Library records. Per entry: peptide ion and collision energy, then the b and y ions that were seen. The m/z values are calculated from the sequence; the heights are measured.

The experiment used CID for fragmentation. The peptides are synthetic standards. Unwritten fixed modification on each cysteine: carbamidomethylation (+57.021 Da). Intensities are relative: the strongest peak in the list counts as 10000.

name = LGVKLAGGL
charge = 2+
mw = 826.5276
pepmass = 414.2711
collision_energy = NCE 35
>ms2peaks
132.102  2500 "y1"
171.113  3999 "b2"
189.123  2300 "y2"
199.642  100 "b4^2"
246.145  3401 "y3"
270.181  1899 "b3"
317.182  1400 "y4"
329.218  2200 "y7^2"
348.724  1100 "b8^2"
357.729  300 "y8^2"
398.276  1000 "b4"
430.266  1801 "y5"
511.360  1801 "b5"
558.361  8901 "y6"
582.397  7700 "b6"
639.419  3899 "b7"
657.429  10000 "y7"
696.440  8398 "b8"
714.451  9902 "y8"
$$$$

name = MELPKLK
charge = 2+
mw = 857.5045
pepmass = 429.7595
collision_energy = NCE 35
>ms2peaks
147.113  200 "y1"
243.176  400 "y4^2"
260.197  300 "y2"
261.090  7300 "b2"
299.718  300 "y5^2"
364.239  200 "y6^2"
374.174  2700 "b3"
388.292  200 "y3"
485.345  7500 "y4"
598.429  10000 "y5"
599.322  3000 "b5"
712.406  600 "b6"
727.471  3101 "y6"
$$$$

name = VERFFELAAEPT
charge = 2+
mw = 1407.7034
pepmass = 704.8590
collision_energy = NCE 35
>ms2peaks
217.118  2300 "y2"
346.161  400 "y3"
385.219  200 "b3"
417.198  200 "y4"
488.235  500 "y5"
496.764  100 "b8^2"
532.288  400 "b4"
596.803  2100 "b10^2"
601.319  300 "y6"
645.330  700 "b11^2"
679.356  300 "b5"
808.399  500 "b6"
921.483  1300 "b7"
992.520  1500 "b8"
1063.557  2200 "b9"
1192.600  10000 "b10"
$$$$

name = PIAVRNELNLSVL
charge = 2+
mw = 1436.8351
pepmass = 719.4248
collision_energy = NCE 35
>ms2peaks
231.170  870 "y2"
282.181  870 "b3"
431.286  435 "y4"
504.285  6523 "b9^2"
537.351  1305 "b5"
545.329  1305 "y5"
560.827  10000 "b10^2"
604.343  9565 "b11^2"
651.394  435 "b6"
653.878  4348 "b12^2"
658.413  870 "y6"
670.898  870 "y12^2"
780.436  1305 "b7"
893.520  4348 "b8"
1007.563  3479 "b9"
1057.600  870 "y9"
1120.647  4783 "b10"
1156.668  435 "y10"
1207.679  2610 "b11"
1227.706  870 "y11"
$$$$

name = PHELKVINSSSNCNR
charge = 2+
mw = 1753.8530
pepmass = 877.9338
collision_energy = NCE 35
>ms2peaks
364.162  1400 "b3"
409.250  200 "b7^2"
449.193  900 "y3"
477.246  2000 "b4"
563.235  600 "y4"
575.767  100 "y10^2"
605.341  1899 "b5"
639.815  200 "y11^2"
650.267  1300 "y5"
653.841  100 "b12^2"
696.357  500 "y12^2"
704.409  2300 "b6"
733.856  200 "b13^2"
737.299  1801 "y6"
760.878  2200 "y13^2"
790.878  100 "b14^2"
817.493  3799 "b7"
824.332  2900 "y7"
829.407  3799 "y14^2"
931.536  1600 "b8"
938.374  6602 "y8"
1018.568  900 "b9"
1051.458  10000 "y9"
1105.600  600 "b10"
1150.527  9800 "y10"
1192.632  600 "b11"
1278.622  3899 "y11"
1306.675  400 "b12"
1391.706  3000 "y12"
1520.749  2200 "y13"
1580.749  300 "b14"
$$$$

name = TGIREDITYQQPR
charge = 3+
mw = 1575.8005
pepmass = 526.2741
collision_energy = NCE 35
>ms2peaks
159.076  100 "b2"
175.119  400 "y1"
200.619  200 "y3^2"
264.648  1801 "y4^2"
272.172  4600 "y2"
336.669  600 "b6^2"
346.180  5898 "y5^2"
393.211  2300 "b7^2"
396.704  6201 "y6^2"
400.230  7500 "y3"
428.262  500 "b4"
443.735  6699 "b8^2"
453.246  700 "y7^2"
510.759  4600 "y8^2"
528.289  400 "y4"
557.304  200 "b5"
575.280  400 "y9^2"
589.296  6401 "b10^2"
653.331  6299 "y10^2"
672.331  1801 "b6"
691.352  10000 "y5"
701.852  300 "b12^2"
709.873  1300 "y11^2"
738.384  700 "y12^2"
785.415  6802 "b7"
792.400  4099 "y6"
886.463  5000 "b8"
905.484  100 "y7"
1049.526  1000 "b9"
1177.585  100 "b10"
$$$$

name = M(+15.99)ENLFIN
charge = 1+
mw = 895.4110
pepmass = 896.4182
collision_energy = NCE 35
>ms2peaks
277.085  500 "b2"
391.128  600 "b3"
504.212  2600 "b4"
506.297  300 "y4"
620.340  300 "y5"
651.281  5601 "b5"
749.383  300 "y6"
764.365  10000 "b6"
$$$$

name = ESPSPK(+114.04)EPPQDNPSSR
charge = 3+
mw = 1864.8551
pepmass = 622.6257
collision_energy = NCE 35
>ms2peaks
446.236  700 "y4"
450.712  300 "y8^2"
499.239  10000 "y9^2"
560.279  300 "y5"
563.760  700 "y10^2"
653.799  1100 "b11^2"
675.306  600 "y6"
684.829  100 "y11^2"
733.355  2300 "y12^2"
740.357  200 "b6"
776.871  200 "y13^2"
803.364  100 "y7"
825.398  1100 "y14^2"
869.400  400 "b7"
900.417  200 "y8"
997.470  100 "y9"
$$$$

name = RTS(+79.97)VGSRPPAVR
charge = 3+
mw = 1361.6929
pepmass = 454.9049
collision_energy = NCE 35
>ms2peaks
175.119  1300 "y1"
258.156  1100 "b2"
262.615  200 "b4^2"
270.169  900 "y5^2"
274.187  300 "y2"
291.126  100 "b5^2"
334.642  100 "b6^2"
345.224  100 "y3"
348.219  600 "y6^2"
391.735  1400 "y7^2"
412.692  3301 "b7^2"
420.246  3899 "y8^2"
425.154  500 "b3"
442.277  1200 "y4"
461.219  400 "b8^2"
469.780  10000 "y9^2"
509.745  400 "b9^2"
524.223  600 "b4"
539.330  4700 "y5"
545.264  500 "b10^2"
553.279  700 "y10^2"
581.244  700 "b5"
594.798  1500 "b11^2"
603.803  1200 "y11^2"
824.377  100 "b7"
$$$$

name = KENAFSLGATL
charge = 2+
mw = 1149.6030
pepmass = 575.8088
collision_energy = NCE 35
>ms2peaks
233.150  3999 "y2"
258.145  400 "b2"
304.187  400 "y3"
361.208  1000 "y4"
372.188  400 "b3"
443.225  2400 "b4"
459.738  1100 "b9^2"
474.292  2200 "y5"
510.261  10000 "b10^2"
561.324  6401 "y6"
590.293  5898 "b5"
677.325  2100 "b6"
708.393  2100 "y7"
779.430  500 "y8"
790.409  5200 "b7"
847.431  1100 "b8"
893.473  300 "y9"
918.468  8701 "b9"
1019.516  2500 "b10"
$$$$

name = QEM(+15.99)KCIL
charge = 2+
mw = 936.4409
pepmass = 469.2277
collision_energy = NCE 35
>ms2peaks
245.186  526 "y2"
347.138  526 "b5^2"
403.680  10000 "b6^2"
405.217  1578 "y3"
533.312  1053 "y4"
680.347  526 "y5"
693.269  1053 "b5"
806.354  1578 "b6"
$$$$

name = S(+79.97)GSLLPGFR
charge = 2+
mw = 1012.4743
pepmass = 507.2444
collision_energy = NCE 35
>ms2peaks
175.119  400 "y1"
225.027  100 "b2"
295.176  200 "y5^2"
312.059  900 "b3"
322.187  100 "y2"
379.209  200 "y3"
423.745  200 "y8^2"
425.143  1000 "b4"
476.262  10000 "y4"
538.227  5098 "b5"
589.346  1700 "y5"
702.430  1000 "y6"
839.370  100 "b8"
846.483  100 "y8"
$$$$

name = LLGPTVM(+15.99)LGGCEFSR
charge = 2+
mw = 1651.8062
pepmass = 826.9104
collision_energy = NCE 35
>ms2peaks
262.151  200 "y2"
409.219  600 "y3"
536.731  100 "y9^2"
538.262  400 "y4"
581.366  600 "b6"
586.265  300 "y10^2"
685.316  3799 "y12^2"
698.293  600 "y5"
713.826  10000 "y13^2"
728.401  400 "b7"
755.314  1000 "y6"
770.368  1100 "y14^2"
812.336  2700 "y7"
841.485  400 "b8"
898.507  200 "b9"
925.420  1600 "y8"
955.528  200 "b10"
1072.455  3501 "y9"
1115.559  100 "b11"
1171.523  400 "y10"
1244.601  200 "b12"
1272.571  100 "y11"
1369.624  100 "y12"
1426.645  300 "y13"
1478.702  200 "b14"
$$$$

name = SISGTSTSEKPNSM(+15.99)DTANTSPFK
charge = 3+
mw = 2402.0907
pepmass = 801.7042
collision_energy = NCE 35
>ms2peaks
288.155  200 "b3"
391.234  500 "y3"
446.225  200 "b5"
478.266  400 "y4"
533.257  200 "b6"
564.255  100 "y10^2"
579.314  200 "y5"
607.772  200 "y11^2"
634.304  100 "b7"
693.357  600 "y6"
712.322  100 "b14^2"
713.319  1500 "y13^2"
721.336  200 "b8"
764.394  500 "y7"
769.836  400 "b15^2"
777.367  1500 "y14^2"
820.359  200 "b16^2"
841.888  1500 "y15^2"
850.379  200 "b9"
865.441  500 "y8"
885.404  3701 "y16^2"
912.899  100 "b18^2"
935.928  3601 "y17^2"
963.423  300 "b19^2"
978.474  400 "b10"
979.444  5200 "y18^2"
980.468  2700 "y9"
1006.939  300 "b20^2"
1029.968  1200 "y19^2"
1058.479  2200 "y20^2"
1101.995  10000 "y21^2"
1129.000  100 "b22^2"
1189.570  100 "b12"
1425.631  200 "y13"
$$$$